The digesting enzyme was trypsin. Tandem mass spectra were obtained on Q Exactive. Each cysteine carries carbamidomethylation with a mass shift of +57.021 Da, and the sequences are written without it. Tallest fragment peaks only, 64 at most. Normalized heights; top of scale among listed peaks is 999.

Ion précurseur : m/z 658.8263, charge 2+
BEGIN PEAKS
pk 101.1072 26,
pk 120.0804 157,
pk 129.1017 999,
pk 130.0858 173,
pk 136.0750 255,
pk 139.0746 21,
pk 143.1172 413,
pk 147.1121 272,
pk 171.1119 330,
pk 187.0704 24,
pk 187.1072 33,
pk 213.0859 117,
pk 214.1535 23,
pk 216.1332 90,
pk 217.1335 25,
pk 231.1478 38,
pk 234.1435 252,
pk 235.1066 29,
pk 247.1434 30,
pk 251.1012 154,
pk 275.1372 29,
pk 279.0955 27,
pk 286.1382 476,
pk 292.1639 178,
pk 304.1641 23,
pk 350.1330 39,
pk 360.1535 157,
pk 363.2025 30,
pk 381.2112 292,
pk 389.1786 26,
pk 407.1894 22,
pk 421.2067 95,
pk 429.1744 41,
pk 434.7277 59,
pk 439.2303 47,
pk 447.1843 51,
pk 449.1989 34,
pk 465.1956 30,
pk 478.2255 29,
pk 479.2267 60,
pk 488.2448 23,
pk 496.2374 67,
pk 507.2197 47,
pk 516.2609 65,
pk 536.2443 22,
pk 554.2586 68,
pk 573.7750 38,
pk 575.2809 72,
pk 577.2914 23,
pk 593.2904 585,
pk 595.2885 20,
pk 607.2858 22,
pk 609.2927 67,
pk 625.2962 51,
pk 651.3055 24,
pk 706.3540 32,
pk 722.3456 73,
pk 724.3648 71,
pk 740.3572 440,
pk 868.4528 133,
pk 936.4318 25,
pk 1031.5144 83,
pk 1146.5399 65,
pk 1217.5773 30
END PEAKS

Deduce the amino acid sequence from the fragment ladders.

In neutral form, the 2+ precursor at m/z 658.8263 has a mass of 1315.638 Da.

y ladder, starting at 19.018 for water plus a proton, read from the C-terminus:
y1 147.1121: +128.0943 = K
y2 234.1435: +87.0314 = S
y3 381.2112: +147.0677 = F
y4 496.2374: +115.0262 = D
y5 593.2904: +97.0530 = P
y6 740.3572: +147.0668 = F
y7 868.4528: +128.0956 = K
y8 1031.5144: +163.0616 = Y
y9 1146.5399: +115.0255 = D
y10 1217.5773: +71.0374 = A
Remainder from the last y ion to MH+: 99.07 = V

Here is the b series, read from the N-terminus and starting from a proton (1.007):
b2 171.1119: +170.1046 = a gap consistent with A + V, or G + L/I
b3 286.1382: +115.0263 = D
b4 449.1989: +163.0607 = Y
b5 577.2914: +128.0925 = K
b6 724.3648: +147.0734 = F

Matched peptide: VADYKFPDFSK. Calculated mass: 1315.645 Da.

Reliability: 99%
Marked peaks:
101.11,immonium K
120.08,immonium F
129.10,y1-H2O+
130.09,y1-NH3+
136.08,immonium Y
143.12,a2+
147.11,y1+
171.11,b2+
187.07,internal AD
213.09,internal PD
216.13,y2-H2O+
234.14,y2+
235.11,internal FS
251.10,internal DY-CO
279.10,internal DY
286.14,b3+
292.16,internal YK
350.13,internal ADY
360.15,internal FPD
363.20,y3-H2O+
381.21,y3+
407.19,internal DYK
421.21,a4+
434.73,y7++
439.23,internal YKF
447.18,internal PDFS
449.20,b4+
478.23,y4-H2O+
488.24,internal KFPD
496.24,y4+
507.22,internal FPDF
516.26,y8++
554.26,internal DYKF
573.78,y9++
575.28,y5-H2O+
577.29,b5+
593.29,y5+
609.29,y10++
706.35,b6-H2O+
722.35,y6-H2O+
724.36,b6+
740.36,y6+
868.45,y7+
1031.51,y8+
1146.54,y9+
1217.58,y10+